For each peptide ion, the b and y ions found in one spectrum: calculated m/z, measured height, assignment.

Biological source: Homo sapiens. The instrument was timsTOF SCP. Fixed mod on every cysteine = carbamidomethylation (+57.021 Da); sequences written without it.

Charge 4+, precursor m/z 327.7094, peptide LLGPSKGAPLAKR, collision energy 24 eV
BEGIN PEAKS
303.214|583 <y2>
374.251|999 <y3>
487.335|749 <y4>
567.356|297 <b12^2>
584.388|761 <y5>
712.446|619 <y7>
END PEAKS

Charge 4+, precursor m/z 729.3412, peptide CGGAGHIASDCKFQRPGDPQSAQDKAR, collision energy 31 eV
BEGIN PEAKS
246.156|401 <y2>
275.081|476 <b3>
309.172|355 <y5^2>
344.690|663 <y6^2>
374.251|439 <y3>
388.206|999 <y7^2>
489.278|588 <y4>
500.762|495 <y9^2>
540.198|672 <b6>
586.786|625 <y11^2>
607.756|850 <b12^2>
617.337|448 <y5>
653.282|635 <b7>
688.374|523 <y6>
775.406|252 <y7>
777.393|458 <y14^2>
823.370|672 <b15^2>
926.378|224 <b10>
957.920|430 <b18^2>
1000.517|336 <y9>
END PEAKS

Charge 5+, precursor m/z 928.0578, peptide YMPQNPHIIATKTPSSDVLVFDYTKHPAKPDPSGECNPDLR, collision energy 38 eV
BEGIN PEAKS
288.203|666 <y2>
295.111|537 <b2>
572.756|999 <y10^2>
774.356|107 <y6>
778.362|623 <y14^2>
826.888|580 <y15^2>
903.399|440 <y7>
981.461|634 <b8>
1144.505|623 <y10>
END PEAKS

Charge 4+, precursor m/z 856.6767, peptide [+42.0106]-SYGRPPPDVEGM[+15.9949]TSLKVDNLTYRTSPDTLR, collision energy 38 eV
BEGIN PEAKS
293.113|730 <b2>
389.251|521 <y3>
506.236|695 <b4>
506.248|678 <b9^2>
570.770|469 <b10^2>
599.280|452 <b11^2>
601.330|608 <y5>
603.289|521 <b5>
672.798|608 <b12^2>
688.362|695 <y6>
700.341|217 <b6>
718.878|695 <y12^2>
723.322|313 <b13^2>
789.410|235 <y7>
797.394|634 <b7>
825.926|243 <y14^2>
889.973|999 <y15^2>
912.421|547 <b8>
946.515|443 <y16^2>
990.031|487 <y17^2>
1011.489|78 <b9>
1040.555|495 <y18^2>
1140.532|504 <b10>
1158.562|96 <b21^2>
1197.553|182 <b11>
END PEAKS

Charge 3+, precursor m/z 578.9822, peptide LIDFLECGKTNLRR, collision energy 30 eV
BEGIN PEAKS
342.202|220 <b3>
394.248|247 <y6^2>
489.271|107 <b4>
502.775|328 <y8^2>
567.296|263 <y9^2>
589.300|188 <b10^2>
623.838|252 <y10^2>
646.321|263 <b11^2>
659.395|376 <y5>
697.372|440 <y11^2>
754.886|999 <y12^2>
811.428|457 <y13^2>
844.511|236 <y7>
1004.542|129 <y8>
END PEAKS

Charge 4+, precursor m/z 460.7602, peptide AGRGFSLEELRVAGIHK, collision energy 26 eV
BEGIN PEAKS
284.172|431 <y2>
285.167|706 <b3>
447.288|816 <y8^2>
454.277|578 <y4>
489.257|247 <b5>
511.809|760 <y9^2>
525.314|578 <y5>
576.289|440 <b6>
576.330|999 <y10^2>
624.383|412 <y6>
632.872|522 <y11^2>
689.373|449 <b7>
END PEAKS

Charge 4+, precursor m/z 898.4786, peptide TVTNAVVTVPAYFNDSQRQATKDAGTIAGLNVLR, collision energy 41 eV
BEGIN PEAKS
416.214|670 <b4>
487.251|999 <b5>
501.314|545 <y4>
586.320|329 <b6>
614.398|488 <y5>
664.388|590 <y13^2>
671.420|375 <y6>
685.388|375 <b7>
742.457|522 <y7>
750.431|352 <y15^2>
855.541|397 <y8>
956.589|216 <y9>
1013.610|114 <y10>
1046.526|976 <b19^2>
1057.569|204 <y20^2>
1084.647|477 <y11>
1199.674|272 <y12>
1353.702|590 <y25^2>
END PEAKS

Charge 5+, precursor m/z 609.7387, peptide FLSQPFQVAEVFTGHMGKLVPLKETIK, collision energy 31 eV
BEGIN PEAKS
414.763|385 <y7^2>
464.297|999 <y8^2>
476.250|281 <b4>
573.303|489 <b5>
618.382|583 <y5>
720.372|427 <b6>
731.466|489 <y6>
826.482|551 <y15^2>
828.519|978 <y7>
848.430|541 <b7>
900.016|510 <y16^2>
1014.072|530 <y18^2>
END PEAKS

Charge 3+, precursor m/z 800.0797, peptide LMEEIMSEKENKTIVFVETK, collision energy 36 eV
BEGIN PEAKS
245.132|585 <b2>
248.160|470 <y2>
374.174|546 <b3>
377.203|263 <y3>
468.774|196 <y8^2>
476.271|336 <y4>
503.217|971 <b4>
532.821|249 <y9^2>
589.843|330 <y10^2>
610.781|266 <b10^2>
616.301|492 <b5>
623.340|638 <y5>
654.364|230 <y11^2>
667.802|187 <b11^2>
718.411|439 <y12^2>
722.408|509 <y6>
731.849|140 <b12^2>
747.342|316 <b6>
782.373|263 <b13^2>
782.933|129 <y13^2>
826.449|663 <y14^2>
834.374|62 <b7>
835.492|588 <y7>
838.915|185 <b14^2>
891.969|630 <y15^2>
936.540|465 <y8>
948.511|50 <y16^2>
963.416|168 <b8>
1013.032|325 <y17^2>
1064.635|98 <y9>
1076.039|145 <b18^2>
1077.554|999 <y18^2>
1126.563|238 <b19^2>
1143.074|59 <y19^2>
1178.678|90 <y10>
1220.554|123 <b10>
1307.721|137 <y11>
END PEAKS